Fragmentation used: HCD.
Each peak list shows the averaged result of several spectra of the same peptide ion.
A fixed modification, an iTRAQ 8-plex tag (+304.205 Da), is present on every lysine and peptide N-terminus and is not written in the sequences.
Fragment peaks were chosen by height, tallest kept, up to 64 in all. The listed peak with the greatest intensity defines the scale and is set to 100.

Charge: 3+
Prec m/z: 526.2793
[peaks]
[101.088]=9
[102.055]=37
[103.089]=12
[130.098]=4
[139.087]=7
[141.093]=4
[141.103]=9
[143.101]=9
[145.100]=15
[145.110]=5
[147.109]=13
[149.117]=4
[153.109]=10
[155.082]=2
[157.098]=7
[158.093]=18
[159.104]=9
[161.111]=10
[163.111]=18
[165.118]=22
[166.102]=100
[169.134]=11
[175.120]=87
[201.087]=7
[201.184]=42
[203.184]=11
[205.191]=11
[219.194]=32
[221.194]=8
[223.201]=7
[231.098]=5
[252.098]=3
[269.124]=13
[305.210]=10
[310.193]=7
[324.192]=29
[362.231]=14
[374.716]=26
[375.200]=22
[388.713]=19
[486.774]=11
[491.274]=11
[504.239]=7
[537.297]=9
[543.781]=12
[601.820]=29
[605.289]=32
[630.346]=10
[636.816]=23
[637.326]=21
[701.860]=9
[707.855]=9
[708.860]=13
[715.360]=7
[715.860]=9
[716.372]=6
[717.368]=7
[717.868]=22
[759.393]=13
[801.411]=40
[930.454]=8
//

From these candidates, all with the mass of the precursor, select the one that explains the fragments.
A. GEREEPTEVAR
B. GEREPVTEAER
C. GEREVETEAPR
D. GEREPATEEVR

B
A count of matched b and y ions gives 9 for A, 15 for B, 9 for C and 9 for D.

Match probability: 0.99
Assignments: 175.120 = y1, 375.200 = y3, 504.239 = y4, 605.289 = y5, 801.411 = y7, 930.454 = y8, 543.781 = y9 2+, 362.231 = b1, 491.274 = b2, 324.192 = b3 2+, 388.713 = b4 2+, 486.774 = b6 2+, 537.297 = b7 2+, 601.820 = b8 2+, 701.860 = b10 2+, 158.093 = y1-NH3, 630.346 = b3-NH3, 759.393 = b4-NH3, 201.087 = internal-EA, 231.098 = internal-TE, 102.055 = imm. E, 305.210 = cleaved tag